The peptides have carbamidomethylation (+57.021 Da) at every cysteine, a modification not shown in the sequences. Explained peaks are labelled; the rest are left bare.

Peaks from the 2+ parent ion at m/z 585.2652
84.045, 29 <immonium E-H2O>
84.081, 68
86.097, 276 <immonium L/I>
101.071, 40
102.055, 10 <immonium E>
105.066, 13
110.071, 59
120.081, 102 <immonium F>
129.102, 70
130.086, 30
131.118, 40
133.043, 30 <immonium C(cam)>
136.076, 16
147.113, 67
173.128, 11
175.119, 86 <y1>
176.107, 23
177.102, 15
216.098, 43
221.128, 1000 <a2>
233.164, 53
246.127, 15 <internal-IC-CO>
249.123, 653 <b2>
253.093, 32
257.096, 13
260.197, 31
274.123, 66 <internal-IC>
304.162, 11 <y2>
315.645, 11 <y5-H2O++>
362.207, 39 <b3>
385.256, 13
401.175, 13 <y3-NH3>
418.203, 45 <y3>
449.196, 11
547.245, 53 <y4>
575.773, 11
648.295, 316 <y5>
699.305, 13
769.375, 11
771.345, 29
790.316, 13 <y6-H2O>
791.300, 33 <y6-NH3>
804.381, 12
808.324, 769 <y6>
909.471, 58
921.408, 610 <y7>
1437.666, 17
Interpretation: TFICTENER (confident)
Modifications: only the fixed ones | Monoisotopic mass: 1168.5183 Da | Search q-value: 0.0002 | Protein: phosphoenolpyruvate carboxykinase (GTP) (NEMVEDRAFT_v1g103590, A7S418) | Protein's organism: Nematostella vectensis | Precursor neutral mass: 1168.516 Da

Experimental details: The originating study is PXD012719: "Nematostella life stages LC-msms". Species sampled: Nematostella vectensis. The digestion used trypsin. The instrument was Q Exactive. Fragment m/z values are singly charged equivalents where a charge could be assigned, and as recorded otherwise.